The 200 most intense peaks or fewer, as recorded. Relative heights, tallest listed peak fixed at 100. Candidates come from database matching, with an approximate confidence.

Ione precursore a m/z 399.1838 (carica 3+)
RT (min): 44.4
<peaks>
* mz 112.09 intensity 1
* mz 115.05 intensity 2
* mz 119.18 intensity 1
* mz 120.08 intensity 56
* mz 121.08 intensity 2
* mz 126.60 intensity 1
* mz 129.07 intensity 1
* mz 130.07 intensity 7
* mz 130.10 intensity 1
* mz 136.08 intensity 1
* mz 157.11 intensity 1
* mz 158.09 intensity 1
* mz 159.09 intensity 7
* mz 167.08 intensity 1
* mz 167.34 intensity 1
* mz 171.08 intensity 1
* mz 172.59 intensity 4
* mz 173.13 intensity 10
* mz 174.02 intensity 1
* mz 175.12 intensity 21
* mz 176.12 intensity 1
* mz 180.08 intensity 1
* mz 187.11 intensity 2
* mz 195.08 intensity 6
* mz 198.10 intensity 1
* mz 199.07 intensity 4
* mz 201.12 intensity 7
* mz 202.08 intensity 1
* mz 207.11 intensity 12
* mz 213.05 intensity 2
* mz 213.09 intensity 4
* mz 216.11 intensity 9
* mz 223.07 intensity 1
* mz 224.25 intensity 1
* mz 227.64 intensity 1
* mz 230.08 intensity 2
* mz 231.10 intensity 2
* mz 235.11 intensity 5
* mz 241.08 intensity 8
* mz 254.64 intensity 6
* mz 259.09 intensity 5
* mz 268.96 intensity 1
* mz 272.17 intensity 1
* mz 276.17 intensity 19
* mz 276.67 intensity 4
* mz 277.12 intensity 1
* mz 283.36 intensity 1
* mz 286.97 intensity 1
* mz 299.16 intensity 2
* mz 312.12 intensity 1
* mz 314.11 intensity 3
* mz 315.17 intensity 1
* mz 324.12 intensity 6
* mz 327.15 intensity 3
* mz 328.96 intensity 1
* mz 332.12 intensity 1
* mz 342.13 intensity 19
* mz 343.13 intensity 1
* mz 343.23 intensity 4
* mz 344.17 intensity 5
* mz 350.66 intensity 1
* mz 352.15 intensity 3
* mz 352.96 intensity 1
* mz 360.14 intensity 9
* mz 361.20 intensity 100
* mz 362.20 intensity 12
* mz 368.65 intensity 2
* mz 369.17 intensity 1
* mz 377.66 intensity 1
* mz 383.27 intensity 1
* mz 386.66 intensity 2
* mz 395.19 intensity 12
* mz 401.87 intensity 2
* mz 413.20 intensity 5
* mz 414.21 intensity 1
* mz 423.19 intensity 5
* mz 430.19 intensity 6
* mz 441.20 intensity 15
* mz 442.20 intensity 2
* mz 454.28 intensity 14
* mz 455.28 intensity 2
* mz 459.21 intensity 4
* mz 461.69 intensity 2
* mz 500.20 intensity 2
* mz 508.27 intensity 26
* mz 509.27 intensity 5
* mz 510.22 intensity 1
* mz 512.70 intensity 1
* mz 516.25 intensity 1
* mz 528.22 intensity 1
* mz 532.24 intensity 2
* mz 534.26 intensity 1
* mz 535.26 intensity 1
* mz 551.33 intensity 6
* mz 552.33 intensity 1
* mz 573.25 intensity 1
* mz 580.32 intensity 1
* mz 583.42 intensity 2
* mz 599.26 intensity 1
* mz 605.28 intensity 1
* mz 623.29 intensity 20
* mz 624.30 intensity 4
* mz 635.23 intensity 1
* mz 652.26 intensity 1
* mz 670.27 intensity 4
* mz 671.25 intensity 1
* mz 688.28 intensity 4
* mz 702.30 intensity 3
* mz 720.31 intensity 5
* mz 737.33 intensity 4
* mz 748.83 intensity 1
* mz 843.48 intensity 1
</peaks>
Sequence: EETVNDFWR, 99%
Calculated monoisotopic mass: 1194.5306 Da | Intensity explained: 66% | Backbone bonds with an ion: 7 of 8 | Source protein: Receptor-type tyrosine-protein phosphatase alpha (PTPRA, P18433) | Residues: 318-326 | Order not fixed by the main ion series: none
Fragment matches: y1 = 175.12 | y2 = 361.20 | y3 = 508.27 | y3^2+ = 254.64 | y4 = 623.29 | y5 = 737.33 | y5^2+ = 369.17 | b2 = 259.09 | b3 = 360.14 | b4 = 459.21 | b5 = 573.25 | b6 = 688.28 | y1-H2O = 157.11 | y1-NH3 = 158.09 | y2-NH3 = 344.17 | y2-NH3^2+ = 172.59 | y4-H2O = 605.28 | y5-NH3 = 720.31 | b2-H2O = 241.08 | b3-H2O = 342.13 | b4-H2O = 441.20 | b6-H2O = 670.27 | b6-NH3 = 671.25 | a2 = 231.10 | int TV-CO = 173.13 | int TV = 201.12 | int ND-CO = 202.08 | int ND = 230.08 | int TVN = 315.17 | int TVND = 430.19 | imm(R-NH3) = 112.09 | imm(F) = 120.08 | imm(W) = 159.09 | imm(F) 13C = 121.08 | y1 13C = 176.12 | b3-H2O 13C = 343.13 | y2 13C = 362.20 | b4-H2O 13C = 442.20 | y3 13C = 509.27 | y4 13C = 624.30

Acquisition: The analysed material came from Homo sapiens. The protease here was trypsin. Acquired with HCD fragmentation.